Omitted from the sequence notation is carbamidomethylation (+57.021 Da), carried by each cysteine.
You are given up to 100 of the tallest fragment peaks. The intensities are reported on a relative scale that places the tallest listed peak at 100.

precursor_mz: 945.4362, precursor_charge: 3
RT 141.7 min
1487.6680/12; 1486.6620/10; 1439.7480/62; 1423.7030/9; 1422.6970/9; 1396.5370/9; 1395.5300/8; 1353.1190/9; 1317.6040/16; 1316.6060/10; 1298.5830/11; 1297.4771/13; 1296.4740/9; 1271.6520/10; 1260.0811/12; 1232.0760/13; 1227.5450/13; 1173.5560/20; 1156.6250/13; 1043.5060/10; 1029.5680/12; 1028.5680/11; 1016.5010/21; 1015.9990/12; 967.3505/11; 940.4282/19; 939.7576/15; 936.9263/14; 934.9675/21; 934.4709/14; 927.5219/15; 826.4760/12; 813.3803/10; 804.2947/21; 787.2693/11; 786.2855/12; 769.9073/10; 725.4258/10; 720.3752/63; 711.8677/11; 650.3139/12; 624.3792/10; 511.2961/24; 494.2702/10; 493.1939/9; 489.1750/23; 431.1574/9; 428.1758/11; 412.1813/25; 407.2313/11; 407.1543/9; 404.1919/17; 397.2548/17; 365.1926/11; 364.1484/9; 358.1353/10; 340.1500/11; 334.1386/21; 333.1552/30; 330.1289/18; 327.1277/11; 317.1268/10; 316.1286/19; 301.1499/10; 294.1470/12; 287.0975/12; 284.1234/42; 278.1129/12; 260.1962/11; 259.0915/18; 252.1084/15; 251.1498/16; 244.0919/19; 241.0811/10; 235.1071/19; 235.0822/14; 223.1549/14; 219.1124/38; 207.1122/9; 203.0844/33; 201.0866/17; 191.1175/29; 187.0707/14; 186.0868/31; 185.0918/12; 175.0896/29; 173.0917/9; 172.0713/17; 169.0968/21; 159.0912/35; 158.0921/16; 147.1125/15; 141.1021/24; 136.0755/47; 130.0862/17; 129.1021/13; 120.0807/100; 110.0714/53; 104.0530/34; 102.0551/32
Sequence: MANGDWEYAEEVPADQTTTTINHLK
Estimated confidence: 99%
Monoisotopic mass: 2833.2865 Da
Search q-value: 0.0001
Protein's organism: Brugia malayi
Measured neutral mass: 2833.287 Da
Stretches of unproven order: M1-A2, G4-D5, W6-E7, A9-E11, P13-A14
Peak labels:
immonium E 102.0551
immonium M 104.0530
immonium H 110.0714
y1-H2O 129.1021
y1-NH3 130.0862
immonium Y 136.0755
int PA-CO 141.1021
y1 147.1125
int AN-CO 158.0921
immonium W 159.0912
int PA 169.0968
int NG 172.0713
int AE-CO 173.0917
a2 175.0896
int AN 186.0868
int AD 187.0707
int AE 201.0866
b2 203.0844
int YA-CO 207.1122
int HL-CO 223.1549
int YA 235.1071
int EE-H2O 241.0811
int DQ 244.0919
int HL 251.1498
int NH 252.1084
int EE 259.0915
y2 260.1962
int PAD 284.1234
int NGD 287.0975
int WE 316.1286
b3 317.1268
int AEE 330.1289
int ANGD 358.1353
int EYA 364.1484
int INH 365.1926
y3 397.2548
int PADQ 412.1813
int DWE 431.1574
b5 489.1750
int EYAE 493.1939
y4-NH3 494.2702
y4 511.2961
y5 624.3792
y13-NH3++ 711.8677
y13++ 720.3752
y6 725.4258
y14++ 769.9073
b7-H2O 786.2855
b7-NH3 787.2693
b7 804.2947
y7 826.4760
y8 927.5219
y17++ 934.4709
y17++ M+1 934.9675
precursor-NH3+++ 939.7576
b8 967.3505
y18++ 1015.9990
y18++ M+1 1016.5010
y9 1028.5680
y9 M+1 1029.5680
y10 1156.6250
y20++ 1173.5560
y11 1271.6520
b11 1296.4740
b11 M+1 1297.4771
y23++ 1316.6060
b12 1395.5300
b12 M+1 1396.5370
y13 1439.7480

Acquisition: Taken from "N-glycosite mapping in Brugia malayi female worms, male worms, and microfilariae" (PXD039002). The sample was sourced from Brugia malayi. Sample conditions: material: whole worms; time: adult male; treatment: PNGase F deglycosylation in 18O water; extract: total tryptic peptides (no enrichment). Proteins were subjected to digestion with trypsin. What were the spectra measured on? Q Exactive.